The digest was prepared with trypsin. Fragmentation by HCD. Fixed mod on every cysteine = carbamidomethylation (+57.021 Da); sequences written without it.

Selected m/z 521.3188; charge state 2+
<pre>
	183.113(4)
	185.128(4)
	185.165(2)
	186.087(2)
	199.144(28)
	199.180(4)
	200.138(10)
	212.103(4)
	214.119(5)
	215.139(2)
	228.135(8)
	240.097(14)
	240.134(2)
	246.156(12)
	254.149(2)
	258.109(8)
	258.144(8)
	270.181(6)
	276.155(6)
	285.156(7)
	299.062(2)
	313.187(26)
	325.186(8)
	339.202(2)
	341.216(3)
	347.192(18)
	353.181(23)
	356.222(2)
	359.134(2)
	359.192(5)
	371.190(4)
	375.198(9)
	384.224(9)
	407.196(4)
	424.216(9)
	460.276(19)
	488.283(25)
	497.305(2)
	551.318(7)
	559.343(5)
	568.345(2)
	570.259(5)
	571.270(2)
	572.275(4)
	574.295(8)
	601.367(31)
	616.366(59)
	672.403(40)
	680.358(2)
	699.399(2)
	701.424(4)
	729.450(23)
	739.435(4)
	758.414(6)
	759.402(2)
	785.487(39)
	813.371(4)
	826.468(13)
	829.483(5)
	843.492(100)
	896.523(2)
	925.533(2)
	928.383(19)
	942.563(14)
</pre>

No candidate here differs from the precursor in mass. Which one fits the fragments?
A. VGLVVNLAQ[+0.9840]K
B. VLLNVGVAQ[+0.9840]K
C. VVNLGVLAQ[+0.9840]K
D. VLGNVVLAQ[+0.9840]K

Selected: C, VVNLGVLAQ[+0.9840]K. Matched b and y ions per candidate: 5 for A, 4 for B, 10 for C and 8 for D.

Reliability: 99%
Assigned peaks: 185.128 = int. LA | 199.144 = b2 | 200.138 = int. NL-28 | 214.119 = int. VN | 228.135 = int. NL | 258.144 = y2-18 | 270.181 = int. LGV | 276.155 = y2 | 285.156 = int. NLG | 313.187 = b3 | 341.216 = int. GVLA | 347.192 = y3 | 384.224 = int. VNLG | 460.276 = y4 | 559.343 = y5 | 616.366 = y6 | 729.450 = y7 | 826.468 = y8-17 | 843.492 = y8 | 925.533 = y9-17 | 942.563 = y9